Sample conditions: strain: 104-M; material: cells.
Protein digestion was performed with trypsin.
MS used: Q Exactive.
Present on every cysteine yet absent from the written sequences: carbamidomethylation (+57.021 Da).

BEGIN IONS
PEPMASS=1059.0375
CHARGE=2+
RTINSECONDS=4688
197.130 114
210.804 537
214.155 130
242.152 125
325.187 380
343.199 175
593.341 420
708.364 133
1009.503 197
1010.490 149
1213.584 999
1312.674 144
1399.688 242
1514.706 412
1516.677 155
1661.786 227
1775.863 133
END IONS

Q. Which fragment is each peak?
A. 1213.58 is y11 | 593.34 is y5 | 1514.71 is y14 | 325.19 is b3-18 | 1399.69 is y13 | 1661.79 is y15 | 1009.50 is y9 | 343.20 is b3 | 1312.67 is y12 | 708.36 is y6 | 214.16 is a2 | 242.15 is b2

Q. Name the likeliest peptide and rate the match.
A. QITLFDSVGFATEDFSALR
Confidence in the match: firm
Other candidates: n/a

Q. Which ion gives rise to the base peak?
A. At m/z 1213.584 the ion is y11, which denotes the last 11 residues (GFATEDFSALR), charge 1+.